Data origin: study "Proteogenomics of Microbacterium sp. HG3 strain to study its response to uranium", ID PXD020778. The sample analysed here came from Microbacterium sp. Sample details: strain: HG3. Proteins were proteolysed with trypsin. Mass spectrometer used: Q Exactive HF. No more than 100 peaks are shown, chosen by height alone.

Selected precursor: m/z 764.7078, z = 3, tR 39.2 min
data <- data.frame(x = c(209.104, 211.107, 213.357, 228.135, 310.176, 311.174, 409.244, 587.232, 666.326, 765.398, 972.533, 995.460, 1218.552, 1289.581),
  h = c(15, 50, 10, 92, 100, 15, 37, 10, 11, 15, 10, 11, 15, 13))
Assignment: VQTEHAWFAARPSGTEDVYK - strong, 90%
Modifications: none; Formula: C103H150N28O32; Intensity explained: 85%; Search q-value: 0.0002
Peak labels:
y2 310.18
y3 409.24
y9 995.46
b2 228.14
b6 666.33
b2-17 211.11
b3-18 311.17
HA internal 209.10
PSGTED internal 587.23